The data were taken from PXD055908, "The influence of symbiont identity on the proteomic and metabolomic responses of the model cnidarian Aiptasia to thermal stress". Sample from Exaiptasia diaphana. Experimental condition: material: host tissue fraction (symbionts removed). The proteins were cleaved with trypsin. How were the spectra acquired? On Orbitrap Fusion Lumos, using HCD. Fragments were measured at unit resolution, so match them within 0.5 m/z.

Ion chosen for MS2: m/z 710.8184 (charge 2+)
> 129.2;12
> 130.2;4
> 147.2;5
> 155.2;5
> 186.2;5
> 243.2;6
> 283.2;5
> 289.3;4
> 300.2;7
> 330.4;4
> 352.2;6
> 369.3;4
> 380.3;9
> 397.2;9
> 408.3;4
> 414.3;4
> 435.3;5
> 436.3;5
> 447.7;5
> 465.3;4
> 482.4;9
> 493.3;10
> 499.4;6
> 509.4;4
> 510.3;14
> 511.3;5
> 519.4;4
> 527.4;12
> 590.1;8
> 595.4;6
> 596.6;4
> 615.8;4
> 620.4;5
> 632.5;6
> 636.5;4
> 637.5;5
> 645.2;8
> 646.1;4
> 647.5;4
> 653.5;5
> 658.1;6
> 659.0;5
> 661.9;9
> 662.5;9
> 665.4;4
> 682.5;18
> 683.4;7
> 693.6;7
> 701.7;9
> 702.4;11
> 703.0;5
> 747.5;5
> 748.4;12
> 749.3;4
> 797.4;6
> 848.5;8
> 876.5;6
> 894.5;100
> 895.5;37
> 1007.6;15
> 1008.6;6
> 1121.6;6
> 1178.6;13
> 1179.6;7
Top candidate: GGQGNLPDSC[Carbamidomethyl]C[Carbamidomethyl]KK
Reliability: 99%
Mass error: -0.9 ppm
Explained intensity: 60%
Backbone bonds with an ion: 9 of 12
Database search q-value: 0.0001
Organism: Exaiptasia diaphana
Measured neutral mass: 1419.622 Da
Residues the ladder does not order: G1-Q3, C11-K12
Peak assignments: 129.2 -> y1-H2O; 147.2 -> y1; 243.2 -> b3; 283.2 -> b4-NH3; 300.2 -> b4; 397.2 -> b5-NH3; 414.3 -> b5; 435.3 -> y3; 499.4 -> a6; 509.4 -> b6-H2O; 510.3 -> b6-NH3; 511.3 -> b6-NH3 M+1; 527.4 -> b6; 595.4 -> y4; 665.4 -> y5-NH3; 682.5 -> y5; 683.4 -> y5 M+1; 701.7 -> p-H2O^2; 797.4 -> y6; 876.5 -> y7-H2O; 894.5 -> y7; 895.5 -> y7 M+1; 1007.6 -> y8; 1008.6 -> y8 M+1; 1121.6 -> y9; 1178.6 -> y10; 1179.6 -> y10 M+1